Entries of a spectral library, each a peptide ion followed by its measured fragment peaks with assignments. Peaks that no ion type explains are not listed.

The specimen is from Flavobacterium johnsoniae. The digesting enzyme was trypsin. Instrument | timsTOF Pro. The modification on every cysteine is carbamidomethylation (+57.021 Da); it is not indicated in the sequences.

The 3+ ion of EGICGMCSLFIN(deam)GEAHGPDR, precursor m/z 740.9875
444.21 8 y4
477.21 4 y9++
499.20 16 b5-H2O
581.28 6 y5
620.25 3 a6
648.25 3 b6
652.32 4 y6
808.28 2 b7
838.38 8 y8
872.37 2 y16-H2O++
953.40 13 y9
1066.49 7 y10
1155.47 3 b10
1213.56 10 y11
1326.66 6 y12
1413.69 25 y13
1573.72 16 y14
1704.76 12 y15
1761.77 51 y16
1904.76 5 y17-NH3
1921.81 100 y17
Probability: 99%

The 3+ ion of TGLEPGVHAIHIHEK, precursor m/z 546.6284
272.16 7 b3
413.21 13 y3
663.35 6 y5
683.85 17 y12++
746.40 10 b14++
776.44 6 y6
984.52 9 y8
1237.68 100 y11
1348.71 19 y12-H2O
1479.78 10 y13
1536.81 16 y14
Probability: 99%

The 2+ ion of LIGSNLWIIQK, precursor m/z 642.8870
275.17 11 y2
485.27 8 b5
501.35 8 y4
521.29 11 y9-NH3++
577.83 6 y10-NH3++
687.42 12 y5
784.43 8 b7
914.53 6 y7
1058.60 100 y9
1171.69 11 y10
Probability: 99%

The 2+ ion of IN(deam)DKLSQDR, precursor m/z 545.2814
244.13 3 int(DK)
418.21 2 y3
422.23 1 y7-H2O++
472.24 5 b4
487.23 2 y4-H2O
488.21 4 y4-NH3
505.24 30 y4
567.31 4 b5-H2O
585.33 10 b5
618.32 35 y5
672.36 1 b6
729.39 3 y6-NH3
746.42 12 y6
844.41 4 y7-NH3
861.44 43 y7
976.47 46 y8
1089.55 100 p
Probability: 99%